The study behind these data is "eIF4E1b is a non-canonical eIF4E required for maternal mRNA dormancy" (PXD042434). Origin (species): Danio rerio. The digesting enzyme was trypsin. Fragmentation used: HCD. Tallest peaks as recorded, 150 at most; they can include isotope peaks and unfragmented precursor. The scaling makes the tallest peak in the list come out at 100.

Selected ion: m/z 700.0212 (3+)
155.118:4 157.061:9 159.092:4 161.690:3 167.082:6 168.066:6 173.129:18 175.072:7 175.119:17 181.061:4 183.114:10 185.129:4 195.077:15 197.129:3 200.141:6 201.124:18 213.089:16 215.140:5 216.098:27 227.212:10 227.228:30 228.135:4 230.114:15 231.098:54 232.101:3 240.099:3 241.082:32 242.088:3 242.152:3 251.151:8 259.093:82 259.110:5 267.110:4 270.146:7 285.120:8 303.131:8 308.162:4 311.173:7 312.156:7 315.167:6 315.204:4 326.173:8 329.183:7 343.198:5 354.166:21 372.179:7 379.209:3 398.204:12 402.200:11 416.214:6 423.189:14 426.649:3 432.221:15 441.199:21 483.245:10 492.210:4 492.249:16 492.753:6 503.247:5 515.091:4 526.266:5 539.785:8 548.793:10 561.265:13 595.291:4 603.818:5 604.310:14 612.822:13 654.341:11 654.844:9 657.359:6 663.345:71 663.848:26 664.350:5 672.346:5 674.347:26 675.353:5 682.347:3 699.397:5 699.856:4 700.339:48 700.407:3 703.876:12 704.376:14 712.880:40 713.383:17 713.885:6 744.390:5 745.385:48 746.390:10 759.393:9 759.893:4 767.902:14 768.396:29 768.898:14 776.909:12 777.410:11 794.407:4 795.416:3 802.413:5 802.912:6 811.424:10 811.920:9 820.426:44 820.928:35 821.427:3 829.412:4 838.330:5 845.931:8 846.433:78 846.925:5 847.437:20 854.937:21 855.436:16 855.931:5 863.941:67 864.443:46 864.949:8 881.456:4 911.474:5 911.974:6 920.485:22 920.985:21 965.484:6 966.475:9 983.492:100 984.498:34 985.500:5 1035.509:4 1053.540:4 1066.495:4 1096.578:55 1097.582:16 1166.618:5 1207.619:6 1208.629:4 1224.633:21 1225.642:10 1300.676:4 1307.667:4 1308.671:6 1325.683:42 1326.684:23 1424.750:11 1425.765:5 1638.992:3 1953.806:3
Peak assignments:
int. SS-H2O	157.061
int. LS-CO	173.129
int. SS	175.072
y1	175.119
int. LS-H2O	183.114
int. AL	185.129
int. QV-CO	200.141
int. LS	201.124
int. SQ	216.098
int. QV	228.135
int. TQ	230.114
a2	231.098
a2 iso1	232.101
b2-H2O	241.082
b2-H2O iso1	242.088
int. QL	242.152
int. LH	251.151
b2	259.093
int. SSQ-H2O	285.120
int. SSQ	303.131
int. QVT-H2O	311.173
int. SQV	315.167
int. QVT	329.183
int. TQL	343.198
b3-H2O	354.166
b3	372.179
int. QLH	379.209
int. SSQV	402.200
int. LSSQ	416.214
y3	432.221
b4-H2O	441.199
y8-H2O 2+	483.245
y8 2+	492.249
y8 2+ iso1	492.753
y9-H2O 2+	539.785
y9 2+	548.793
y4	561.265
y10-H2O 2+	603.818
y10-NH3 2+	604.310
y10 2+	612.822
y11-H2O 2+	654.341
y11-H2O 2+ iso1	654.844
y11 2+	663.345
y11 2+ iso1	663.848
y11 2+ iso2	664.350
y5	674.347
y5 iso1	675.353
y12-H2O 2+	703.876
y12-H2O 2+ iso1	704.376
y12 2+	712.880
y12 2+ iso1	713.383
y12 2+ iso2	713.885
y6	745.385
y6 iso1	746.390
y13-H2O 2+	767.902
y13-NH3 2+	768.396
y13-NH3 2+ iso1	768.898
y13 2+	776.909
y13 2+ iso1	777.410
y14-H2O 2+	811.424
y14-H2O 2+ iso1	811.920
y14 2+	820.426
y14 2+ iso1	820.928
y14 2+ iso2	821.427
y7-NH3	829.412
y7	846.433
y7 iso1	847.437
y15-H2O 2+	854.937
y15-H2O 2+ iso1	855.436
y15-H2O 2+ iso2	855.931
y15 2+	863.941
y15 2+ iso1	864.443
y15 2+ iso2	864.949
y16-H2O 2+	911.474
y16-H2O 2+ iso1	911.974
y16 2+	920.485
y16 2+ iso1	920.985
y8-H2O	965.484
y8-NH3	966.475
y8	983.492
y8 iso1	984.498
y8 iso2	985.500
y9	1096.578
y9 iso1	1097.582
y10-NH3	1207.619
y10-NH3 iso1	1208.629
y10	1224.633
y10 iso1	1225.642
y11-H2O	1307.667
y11-H2O iso1	1308.671
y11	1325.683
y11 iso1	1326.684
y12	1424.750
y12 iso1	1425.765
Ranking: {"EELSSQVTQLHTALEQER": 0.99}
Mods: none; Precursor error: +3.8 ppm; Intensity explained: 83%; Bonds covered: 15 of 17; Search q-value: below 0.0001; Source protein: G kinase-anchoring protein 1 (gkap1, Q6NWC9); Neutral mass: 2097.042 Da; Order taken from the database: Q16-E17